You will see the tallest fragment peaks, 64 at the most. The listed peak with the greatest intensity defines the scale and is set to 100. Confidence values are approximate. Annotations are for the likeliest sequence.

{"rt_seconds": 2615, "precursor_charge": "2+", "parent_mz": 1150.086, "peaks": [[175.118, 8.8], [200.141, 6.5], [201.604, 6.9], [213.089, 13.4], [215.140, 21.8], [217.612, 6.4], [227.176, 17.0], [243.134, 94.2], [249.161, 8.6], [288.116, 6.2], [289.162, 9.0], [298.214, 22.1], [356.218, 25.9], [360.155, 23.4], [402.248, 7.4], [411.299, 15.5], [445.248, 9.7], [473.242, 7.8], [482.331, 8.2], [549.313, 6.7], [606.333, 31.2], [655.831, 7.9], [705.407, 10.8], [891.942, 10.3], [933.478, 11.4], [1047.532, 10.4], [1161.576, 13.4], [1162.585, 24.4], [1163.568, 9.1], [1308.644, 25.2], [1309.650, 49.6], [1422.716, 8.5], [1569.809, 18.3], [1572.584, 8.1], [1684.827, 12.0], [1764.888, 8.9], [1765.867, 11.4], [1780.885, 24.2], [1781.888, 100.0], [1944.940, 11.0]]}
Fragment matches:
m/z 175.118: y1 +R
m/z 289.162: y2 +N
m/z 402.248: y3 +I
m/z 549.313: y4 +F
m/z 606.333: y5 +G
m/z 705.407: y6 +V
m/z 1047.532: y9 +NNN
m/z 1161.576: y10 +N
m/z 1308.644: y11 +F
m/z 1780.885: y15
m/z 243.134: b2 +LE
m/z 356.218: b3 +I
m/z 215.140: a2
m/z 213.089: int(PD)
m/z 360.155: int(PDF)
m/z 473.242: int(PDFI)
Ranked matches:
1) LEIYPDFIFNNNNVGFINR [99%]
Modifications: none | Molecular formula: C107H155N27O30 | Explained intensity: 46% | Bond coverage: 12 of 18 | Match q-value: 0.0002 | Measured neutral mass: 2298.157 Da | Residues the ladder does not order: L1-E2, P5-I8

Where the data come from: Conditions of this sample: organism: Plasmodium falciparum; strain: NF54; extract: streptavidin pull-down of biotinylated proteins; method: nanoLC-MS/MS Orbitrap Exploris 480 DDA positive mode. The digest was prepared with trypsin. The technique used to fragment the peptides was HCD.